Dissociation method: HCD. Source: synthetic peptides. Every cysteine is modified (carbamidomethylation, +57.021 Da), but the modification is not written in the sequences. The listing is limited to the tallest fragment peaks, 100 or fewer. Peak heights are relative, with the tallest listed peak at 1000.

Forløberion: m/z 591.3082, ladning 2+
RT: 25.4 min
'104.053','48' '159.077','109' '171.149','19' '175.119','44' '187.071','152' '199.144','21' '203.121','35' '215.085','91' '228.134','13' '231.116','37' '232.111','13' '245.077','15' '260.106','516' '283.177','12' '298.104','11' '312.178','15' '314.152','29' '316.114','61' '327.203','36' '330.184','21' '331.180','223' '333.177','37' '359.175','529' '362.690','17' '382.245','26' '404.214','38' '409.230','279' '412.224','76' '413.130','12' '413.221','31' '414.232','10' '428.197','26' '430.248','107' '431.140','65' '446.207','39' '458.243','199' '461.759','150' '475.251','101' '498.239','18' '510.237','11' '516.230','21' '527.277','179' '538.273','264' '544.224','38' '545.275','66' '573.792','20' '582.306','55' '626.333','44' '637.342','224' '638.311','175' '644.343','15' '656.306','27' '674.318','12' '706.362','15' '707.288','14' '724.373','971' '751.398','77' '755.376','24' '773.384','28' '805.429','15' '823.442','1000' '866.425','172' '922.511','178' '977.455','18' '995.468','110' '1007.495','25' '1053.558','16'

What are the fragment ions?
175.119 y1 +R, 312.178 y2 +H, 409.230 y3 +P, 538.273 y4 +E, 637.342 y5 +V, 724.373 y6 +S, 362.690 y6^2+, 823.442 y7 +V, 412.224 y7^2+, 922.511 y8 +V, 461.759 y8^2+, 1053.558 y9 +M, 527.277 y9^2+, 260.106 b3 +GAM, 359.175 b4 +V, 458.243 b5 +V, 545.275 b6 +S, 644.343 b7 +V, 773.384 b8 +E, 1007.495 b10 +PH, 706.362 y6-18, 805.429 y7-18, 626.333 b7-18, 755.376 b8-18, 232.111 a3, 331.180 a4, 430.248 a5, 582.306 p-18^2+, 171.149 internal VV-28, 199.144 internal VV, 203.121 internal MV-28, 231.116 internal MV, 330.184 internal MVV, 104.053 imm. M

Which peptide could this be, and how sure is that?
1. GAMVVSVEPHR (secure)

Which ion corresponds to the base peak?
The peak at m/z 823.442 is the ion y7, which here means the last 7 residues (VSVEPHR), charge 1+.

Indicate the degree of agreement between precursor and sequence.
Error in ppm: -0.4 (calculated m/z 591.3084).

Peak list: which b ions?
b3, b4, b5, b6, b7, b8 and b10.